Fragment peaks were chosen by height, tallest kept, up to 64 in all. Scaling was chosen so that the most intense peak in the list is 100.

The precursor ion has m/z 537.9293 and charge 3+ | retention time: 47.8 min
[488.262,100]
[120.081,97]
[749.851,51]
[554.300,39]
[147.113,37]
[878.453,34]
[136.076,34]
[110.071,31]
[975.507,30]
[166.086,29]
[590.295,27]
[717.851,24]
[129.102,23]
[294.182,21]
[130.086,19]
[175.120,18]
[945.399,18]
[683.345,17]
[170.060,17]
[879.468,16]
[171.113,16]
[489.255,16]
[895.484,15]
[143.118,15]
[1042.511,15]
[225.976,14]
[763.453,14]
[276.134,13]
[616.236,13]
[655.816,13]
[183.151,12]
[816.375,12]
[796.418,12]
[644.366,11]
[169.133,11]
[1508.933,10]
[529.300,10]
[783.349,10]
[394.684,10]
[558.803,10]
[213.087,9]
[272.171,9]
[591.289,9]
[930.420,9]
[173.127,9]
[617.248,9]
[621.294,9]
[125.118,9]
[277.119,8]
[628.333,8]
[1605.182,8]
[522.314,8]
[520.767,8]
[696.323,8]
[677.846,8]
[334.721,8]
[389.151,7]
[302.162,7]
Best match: LGMMHM[Oxidation]VLEPYFK
Estimated probability: 98%
Lower-ranked matches: n/a
Monoisotopic mass: 1610.7659 Da; Precursor mass error: +0.1 ppm; Backbone bonds with an ion: 11 of 12; Neutral mass: 1610.766 Da; Residues the ladder does not order: P10-Y11
Interpreted peaks: 147.113 = y1 +K; 294.182 = y2 +F; 554.300 = y4 +PY; 683.345 = y5 +E; 796.418 = y6 +L; 895.484 = y7 +V; 1042.511 = y8 +M[Oxidation]; 590.295 = y9^2 +H; 655.816 = y10^2 +M; 749.851 = y12^2 +GM; 171.113 = b2 +LG; 129.102 = y1-H2O; 130.086 = y1-NH3; 878.453 = y7-NH3; 717.851 = y12-CH4SO^2; 143.118 = a2; 110.071 = imm. H; 120.081 = imm. F; 136.076 = imm. Y

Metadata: Species sampled: Scophthalmus maximus. Experimental condition: material: liver lipid droplets; time: 48 hours post-injection; treatment: PBS injection (control). Protease: trypsin. Fragmentation was carried out by HCD, with Q Exactive HF as the instrument.